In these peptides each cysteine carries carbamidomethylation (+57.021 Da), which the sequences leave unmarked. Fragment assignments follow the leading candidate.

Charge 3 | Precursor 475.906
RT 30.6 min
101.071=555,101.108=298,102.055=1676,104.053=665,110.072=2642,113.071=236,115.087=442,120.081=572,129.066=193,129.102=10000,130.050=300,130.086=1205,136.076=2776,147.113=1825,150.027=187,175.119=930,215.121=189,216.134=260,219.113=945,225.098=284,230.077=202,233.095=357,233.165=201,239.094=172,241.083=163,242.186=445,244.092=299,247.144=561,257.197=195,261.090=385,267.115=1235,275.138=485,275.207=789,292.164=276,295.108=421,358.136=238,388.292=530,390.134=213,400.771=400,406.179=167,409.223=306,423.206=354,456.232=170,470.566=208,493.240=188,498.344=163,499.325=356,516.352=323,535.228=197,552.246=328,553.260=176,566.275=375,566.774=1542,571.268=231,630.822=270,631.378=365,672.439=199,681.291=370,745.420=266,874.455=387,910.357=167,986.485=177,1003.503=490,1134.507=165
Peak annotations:
147.11 y1 +K
275.21 y2 +K
388.29 y3 +L
516.35 y4 +Q
631.38 y5 +D
745.42 y6 +N
874.46 y7 +E
1003.50 y8 +E
292.16 b2 +KY
423.21 b3 +M
552.25 b4 +E
681.29 b5 +E
910.36 b7 +ND
129.10 y1-H2O
130.09 y1-NH3
257.20 y2-H2O
499.33 y4-NH3
986.49 y8-NH3
275.14 b2-NH3
406.18 b3-NH3
535.23 b4-NH3
101.11 a1
358.14 int(NDQ)
390.13 int(MEE)
101.07 immonium Q
102.06 immonium E
104.05 immonium M
136.08 immonium Y
Proposed peptide: KYMEENDQLKK (secure, 99%)
Mods: none
Formula: C61H100N16O21S
Intensity explained: 62%
Cleavages seen: 9 of 10
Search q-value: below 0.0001
Protein: B-cell receptor-associated protein 31 (BCAP31, P51572)
Protein positions: 149-159
Species: Homo sapiens
Neutral mass: 1424.696 Da
Residues whose order the peaks leave open: K1-Y2

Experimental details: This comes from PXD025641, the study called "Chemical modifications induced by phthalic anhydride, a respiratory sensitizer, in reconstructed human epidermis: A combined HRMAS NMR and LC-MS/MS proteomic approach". The sample material stems from Homo sapiens. Experimental condition: material: reconstructed human epidermis; treatment: phthalic anhydride (13C). Enzyme used for proteolysis: trypsin. Recorded on Q Exactive HF.